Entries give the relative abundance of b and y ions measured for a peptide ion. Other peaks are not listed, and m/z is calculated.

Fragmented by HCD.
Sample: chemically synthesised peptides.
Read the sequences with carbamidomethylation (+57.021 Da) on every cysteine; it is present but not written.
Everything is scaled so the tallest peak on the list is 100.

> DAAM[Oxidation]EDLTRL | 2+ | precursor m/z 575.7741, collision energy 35
132.102	28	y1
187.071	62	b2
258.108	37	b3
288.203	10	y2
309.184	2	y5^2
389.251	22	y3
405.144	4	b4
447.223	9	y7^2
482.742	4	y8^2
502.335	38	y4
617.362	52	y5
746.404	100	y6
893.440	27	y7
964.477	13	y8

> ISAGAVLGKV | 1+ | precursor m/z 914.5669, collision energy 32
201.123	11	b2
246.181	42	y2
303.203	33	y3
329.182	12	b4
400.219	59	b5
416.287	68	y4
499.287	100	b6
515.355	28	y5
586.392	9	y6
612.372	13	b7
643.414	16	y7
714.451	18	y8
801.483	17	y9

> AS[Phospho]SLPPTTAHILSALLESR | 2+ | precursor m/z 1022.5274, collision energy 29
175.119	1	y1
262.151	3	y2
391.194	1	y3
504.278	1	y4
754.925	4	y14^2
775.431	3	y7
803.452	100	y15^2
859.994	2	y16^2
888.515	4	y8
1001.599	2	y9
1138.658	5	y10
1209.695	4	y11
1310.743	1	y12
1508.843	6	y14
1605.896	3	y15

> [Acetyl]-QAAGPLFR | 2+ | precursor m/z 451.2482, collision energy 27
175.119	7	y1
242.114	33	b2
266.666	6	y4^2
295.176	6	y5^2
313.151	8	b3
322.187	2	y2
330.695	2	y6^2
366.214	3	y7^2
370.172	2	b4
435.271	1	y3
532.324	17	y4
589.346	48	y5
660.383	36	y6
731.420	100	y7

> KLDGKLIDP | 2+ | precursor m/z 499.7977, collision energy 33
116.071	100	y1
231.098	34	y2
242.186	7	b2
328.211	1	b6^2
357.213	6	b3
384.753	2	b7^2
414.235	13	b4
442.266	19	b8^2
542.330	9	b5
655.414	10	b6
757.409	9	y7
768.498	11	b7
870.493	5	y8
883.525	29	b8

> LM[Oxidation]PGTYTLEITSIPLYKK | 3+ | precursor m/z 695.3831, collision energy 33
147.113	10	y1
261.127	37	b2
275.208	15	y2
324.708	3	y5^2
438.271	12	y3
648.408	100	y5
679.312	2	b6
761.492	7	y6
780.360	11	b7
848.524	28	y7
893.444	10	b8
912.511	60	y16^2
949.572	48	y8
1022.486	8	b9
1062.656	26	y9
1191.698	24	y10
1304.782	13	y11
1405.830	13	y12

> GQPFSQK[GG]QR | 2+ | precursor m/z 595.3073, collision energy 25
175.119	1	y1
186.087	15	b2
303.178	2	y2
502.767	100	y7^2
545.315	2	y3
673.374	2	y4
760.406	8	y5
887.437	1	b7
907.474	3	y6
1004.527	35	y7

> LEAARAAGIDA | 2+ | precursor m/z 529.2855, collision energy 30
205.082	100	y2
243.134	63	b2
314.171	7	b3
370.706	5	b8^2
385.208	3	b4
484.762	9	b10^2
541.309	9	b5
612.346	10	b6
673.363	10	y7
683.383	19	b7
740.405	49	b8
744.400	17	y8
815.437	100	y9
853.489	69	b9
944.480	18	y10
968.516	12	b10